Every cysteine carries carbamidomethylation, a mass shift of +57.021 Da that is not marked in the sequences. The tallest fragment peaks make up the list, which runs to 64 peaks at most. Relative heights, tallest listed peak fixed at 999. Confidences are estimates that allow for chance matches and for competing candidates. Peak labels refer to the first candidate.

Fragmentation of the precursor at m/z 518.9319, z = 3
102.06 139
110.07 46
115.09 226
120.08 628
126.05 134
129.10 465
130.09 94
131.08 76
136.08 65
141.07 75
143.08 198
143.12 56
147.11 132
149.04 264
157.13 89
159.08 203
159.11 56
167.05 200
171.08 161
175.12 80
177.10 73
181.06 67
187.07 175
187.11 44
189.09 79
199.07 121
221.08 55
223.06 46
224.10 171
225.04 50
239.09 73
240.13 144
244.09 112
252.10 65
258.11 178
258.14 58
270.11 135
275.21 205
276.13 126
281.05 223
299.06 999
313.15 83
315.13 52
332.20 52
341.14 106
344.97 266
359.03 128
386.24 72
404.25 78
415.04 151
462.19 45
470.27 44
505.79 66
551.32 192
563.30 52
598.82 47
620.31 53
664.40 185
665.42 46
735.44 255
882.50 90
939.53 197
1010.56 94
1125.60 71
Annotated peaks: 147.11 y1; 275.21 y2; 404.25 y3; 551.32 y4; 664.40 y5; 735.44 y6; 882.50 y7; 939.53 y8; 470.27 y8^2+; 1010.56 y9; 505.79 y9^2+; 563.30 y10^2+; 598.82 y11^2+; 129.10 y1-H2O; 130.09 y1-NH3; 386.24 y3-H2O; 199.07 b2-H2O; 270.11 b3-H2O; 341.14 b4-H2O; 102.06 a1; 189.09 a2; 244.09 internal DAG; 258.11 internal AAD; 276.13 internal AGF; 315.13 internal ADAG; 332.20 internal FAL; 120.08 imm F
Peptide: ESAAADAGFALFEKK - near certain
Modifications: none | Elemental formula: C70H107N17O23 | Calculated mass: 1553.7726 Da | Explained intensity: 44% | Bonds covered: 11 of 14 | From protein: RNA-binding protein 5 (RBM5, P52756) | Position in protein: 575-589 | Organism: Homo sapiens | Neutral mass: 1553.774 Da | Order not fixed by the main ion series: E1-A4

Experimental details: Taxonomy: Homo sapiens. The sample: strain: HUVEC (primary human umbilical vein endothelial cells); material: endothelial cells; treatment: interleukin 1-beta; extract: nuclear protein fraction; method: label-free DDA, Q Exactive. The peptides result from digestion with trypsin. The data were collected using HCD fragmentation.